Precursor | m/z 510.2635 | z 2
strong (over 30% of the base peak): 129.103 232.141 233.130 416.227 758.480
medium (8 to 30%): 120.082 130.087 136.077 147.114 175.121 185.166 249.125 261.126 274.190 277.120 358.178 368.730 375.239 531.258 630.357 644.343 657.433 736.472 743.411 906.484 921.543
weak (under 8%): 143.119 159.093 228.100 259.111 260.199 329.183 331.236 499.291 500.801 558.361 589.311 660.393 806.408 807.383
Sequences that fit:
#1 EFVLDPGSR: very strong, 99%
Modifications: none
Molecular formula: C45H70N12O15
Calculated mass: 1018.5084 Da
Error: +4.0 ppm
Share of listed intensity explained: 34%
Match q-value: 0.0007
Source protein: CO dehydrogenase/acetyl-CoA synthase delta subunit, TIM barrel (DEACI_1303, A0A8S0VXF1)
Position in protein: 225-233
Taxon: Acididesulfobacillus acetoxydans
Measured neutral mass: 1018.512 Da
Labelled peaks: 175.121 y1 +R; 416.227 y4 +PGS; 531.258 y5 +D; 644.343 y6 +L; 743.411 y7 +V; 277.120 b2 +EF; 259.111 b2-H2O; 358.178 b3-H2O; 249.125 a2; 120.082 immonium F

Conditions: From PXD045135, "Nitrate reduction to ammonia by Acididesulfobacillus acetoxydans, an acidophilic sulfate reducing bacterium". This one is from Acididesulfobacillus acetoxydans. Proteolysis: trypsin. Acquired on Orbitrap Exploris 480 with HCD.